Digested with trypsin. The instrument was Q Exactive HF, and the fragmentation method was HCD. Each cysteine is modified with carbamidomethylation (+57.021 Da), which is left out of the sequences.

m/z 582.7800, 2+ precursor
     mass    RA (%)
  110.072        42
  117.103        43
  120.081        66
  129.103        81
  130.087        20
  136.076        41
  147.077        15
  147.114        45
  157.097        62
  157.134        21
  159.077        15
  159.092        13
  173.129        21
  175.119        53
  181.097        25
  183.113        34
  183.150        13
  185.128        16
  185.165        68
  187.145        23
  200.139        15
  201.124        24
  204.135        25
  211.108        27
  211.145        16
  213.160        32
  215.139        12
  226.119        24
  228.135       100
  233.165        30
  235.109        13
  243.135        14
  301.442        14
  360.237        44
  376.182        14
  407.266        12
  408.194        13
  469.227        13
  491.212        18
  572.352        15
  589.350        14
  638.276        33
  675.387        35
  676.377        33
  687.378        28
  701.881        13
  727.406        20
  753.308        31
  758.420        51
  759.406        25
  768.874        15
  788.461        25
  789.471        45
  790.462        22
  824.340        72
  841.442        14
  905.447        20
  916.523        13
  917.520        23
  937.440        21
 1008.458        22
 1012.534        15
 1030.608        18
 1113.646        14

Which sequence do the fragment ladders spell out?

For precursor m/z 582.7800 and charge 2+: neutral mass 1163.545 Da.

Starting from water plus a proton (19.018), the y series reads from the C-terminus:
y1 147.114: +128.096 = K
y2 204.135: +57.021 = G
y4 376.182: +172.047 = a gap (could be D + G, in either order)
y5 491.212: +115.030 = possibly D
y6 638.276: +147.064 = F
y7 753.308: +115.032 = D
y8 824.340: +71.032 = A
y9 937.440: +113.100 = L/I
y10 1008.458: +71.018 = A
Remaining mass between the last y ion and MH+: 156.09 = a gap (could be R, or G + V, in either order)

b ladder, read from the N-terminal end, beginning with a proton (1.007):
b 157.097: +156.090 = a gap (could be R, or G + V, in either order)
b 228.135: +71.038 = A

Putting the steps together: {156.090}ALADF{115.030}{172.047}GK. This is not a full sequence. L = Leu or Ile.

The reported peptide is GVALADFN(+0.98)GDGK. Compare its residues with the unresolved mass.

156.090 = GV (calculated 156.090)
115.030 = N(+0.98) (calculated 115.027)
172.047 = GD (calculated 172.048)
Peptide mass: 1163.546 Da (calculated).

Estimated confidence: 99%
What each peak is: 147.114 y1; 204.135 y2; 376.182 y4; 491.212 y5; 638.276 y6; 753.308 y7; 824.340 y8; 937.440 y9; 1008.458 y10; 157.097 b2; 228.135 b3; 130.087 y1-NH3; 129.103 a2; 200.139 a3; 120.081 immonium F